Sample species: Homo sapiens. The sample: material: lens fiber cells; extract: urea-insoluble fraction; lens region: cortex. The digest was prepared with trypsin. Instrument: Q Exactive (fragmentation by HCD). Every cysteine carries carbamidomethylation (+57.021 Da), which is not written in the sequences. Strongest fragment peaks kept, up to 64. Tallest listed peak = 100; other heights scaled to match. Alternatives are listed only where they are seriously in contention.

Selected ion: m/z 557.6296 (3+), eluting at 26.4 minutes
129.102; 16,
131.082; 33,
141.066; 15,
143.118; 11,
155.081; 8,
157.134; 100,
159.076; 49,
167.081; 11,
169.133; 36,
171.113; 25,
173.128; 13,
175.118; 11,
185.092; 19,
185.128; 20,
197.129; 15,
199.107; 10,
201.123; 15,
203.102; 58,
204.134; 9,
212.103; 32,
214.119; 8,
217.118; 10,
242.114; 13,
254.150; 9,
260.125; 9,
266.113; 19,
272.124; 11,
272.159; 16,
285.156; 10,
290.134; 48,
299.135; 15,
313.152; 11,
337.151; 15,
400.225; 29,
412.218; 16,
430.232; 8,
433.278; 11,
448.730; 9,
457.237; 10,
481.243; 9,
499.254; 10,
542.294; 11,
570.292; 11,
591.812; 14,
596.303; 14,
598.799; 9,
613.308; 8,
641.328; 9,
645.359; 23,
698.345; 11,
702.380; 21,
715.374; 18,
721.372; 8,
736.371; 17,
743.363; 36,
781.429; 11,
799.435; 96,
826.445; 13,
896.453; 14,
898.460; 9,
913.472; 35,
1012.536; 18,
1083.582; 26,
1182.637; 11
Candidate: ASASATVAVNPGPDTKGK
Estimated probability: 99%
Could also be: -
Monoisotopic mass: 1669.8635 Da
Precursor error: +2.1 ppm
Intensity explained: 55%
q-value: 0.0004
Source protein: Beta-crystallin B1 (CRYBB1, P53674)
Residues: 7-24
Protein's organism: Homo sapiens
Assigned peaks: 129.10 -> y1-H2O, 131.08 -> a2, 141.07 -> b2-H2O, 143.12 -> VA-CO internal, 155.08 -> PG internal, 159.08 -> b2, 171.11 -> VA internal, 173.13 -> TV-CO internal, 201.12 -> TV internal, 204.13 -> y2, 212.10 -> b3-H2O, 214.12 -> VN internal, 242.11 -> SAT-H2O internal, 254.15 -> ATV-H2O internal, 260.13 -> SAT internal, 272.16 -> ATV internal, 285.16 -> AVN internal, 299.14 -> b4-H2O, 400.23 -> y8^2, 433.28 -> y4, 448.73 -> y9-NH3^2, 457.24 -> y9^2, 499.25 -> PDTKG internal, 542.29 -> y11^2, 570.29 -> b7-H2O, 596.30 -> PGPDTK internal, 641.33 -> b8-H2O, 645.36 -> y6, 702.38 -> y7, 721.37 -> y15^2, 781.43 -> y8-H2O, 799.44 -> y8, 896.45 -> y9-NH3, 913.47 -> y9, 1012.54 -> y10, 1083.58 -> y11, 1182.64 -> y12